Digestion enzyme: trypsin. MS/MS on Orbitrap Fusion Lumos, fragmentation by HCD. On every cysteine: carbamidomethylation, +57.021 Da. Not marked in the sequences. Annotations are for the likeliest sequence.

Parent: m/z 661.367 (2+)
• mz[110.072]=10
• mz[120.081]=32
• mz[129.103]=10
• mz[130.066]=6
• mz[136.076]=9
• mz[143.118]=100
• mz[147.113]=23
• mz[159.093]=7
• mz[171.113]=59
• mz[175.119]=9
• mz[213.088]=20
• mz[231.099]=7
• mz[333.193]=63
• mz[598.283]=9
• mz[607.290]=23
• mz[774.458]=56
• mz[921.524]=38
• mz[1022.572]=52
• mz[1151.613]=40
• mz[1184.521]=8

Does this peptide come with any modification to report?
Modifications to report: none.

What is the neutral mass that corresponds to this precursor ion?
Neutral mass: 1320.719 Da; formula: (m/z − 1.00728) × 2.

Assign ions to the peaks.
147.113 y1
333.193 y2
774.458 y6
921.524 y7
1022.572 y8
1151.613 y9
171.113 b2
129.103 y1-18
143.118 a2
213.088 internal-ET-18
231.099 internal-ET
120.081 imm(F)
159.093 imm(W)

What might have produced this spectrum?
- GLETFSQLIWK | 99%

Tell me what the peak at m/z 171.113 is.
m/z 171.113 is b2: the first 2 residues (GL), charge 1+.

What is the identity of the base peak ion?
m/z 143.118 corresponds to a2, i.e. the first 2 residues (GL), charge 1+, minus CO.

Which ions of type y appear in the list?
y1, y2, y6, y7, y8 and y9.

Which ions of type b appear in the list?
b2.